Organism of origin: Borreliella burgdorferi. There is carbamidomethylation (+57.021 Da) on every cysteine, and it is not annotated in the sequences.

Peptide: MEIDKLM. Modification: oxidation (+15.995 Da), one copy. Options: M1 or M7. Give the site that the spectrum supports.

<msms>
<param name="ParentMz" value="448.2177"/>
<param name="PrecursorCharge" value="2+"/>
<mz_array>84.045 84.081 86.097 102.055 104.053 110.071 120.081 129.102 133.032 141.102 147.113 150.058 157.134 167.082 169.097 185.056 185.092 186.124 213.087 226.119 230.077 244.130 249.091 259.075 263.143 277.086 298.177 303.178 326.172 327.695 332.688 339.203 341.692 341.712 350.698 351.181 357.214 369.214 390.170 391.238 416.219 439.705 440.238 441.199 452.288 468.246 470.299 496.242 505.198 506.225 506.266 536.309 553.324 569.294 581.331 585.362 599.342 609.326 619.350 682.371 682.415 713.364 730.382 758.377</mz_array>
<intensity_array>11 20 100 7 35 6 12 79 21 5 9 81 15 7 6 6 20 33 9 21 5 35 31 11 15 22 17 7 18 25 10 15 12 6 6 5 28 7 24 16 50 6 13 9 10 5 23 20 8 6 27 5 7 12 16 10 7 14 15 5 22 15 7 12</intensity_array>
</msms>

Modified at M1: M[Oxidation]EIDKLM. Take y1 at 150.058, b3 at 390.170 and y4 at 506.266: this evidence fits M1 and not M7.

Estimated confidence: 0.99
Fragment assignments: y1 at 150.06, y2 at 263.14, y3 at 391.24, y4 at 506.27, y5 at 619.35, b2 at 277.09, b3 at 390.17, b4 at 505.20, y6-H2O at 730.38, b2-CH4SO at 213.09, b2-H2O at 259.08, b3-CH4SO at 326.17, b4-CH4SO at 441.20, b5-CH4SO at 569.29, b6-CH4SO at 682.37, a2 at 249.09, p-CH4SO^2 at 416.22, p-NH3^2 at 439.71, int. IDK at 357.21, int. IDKL at 470.30, E-H2O immonium at 84.05, K-NH3 immonium at 84.08, L/I immonium at 86.10, E immonium at 102.06, M immonium at 104.05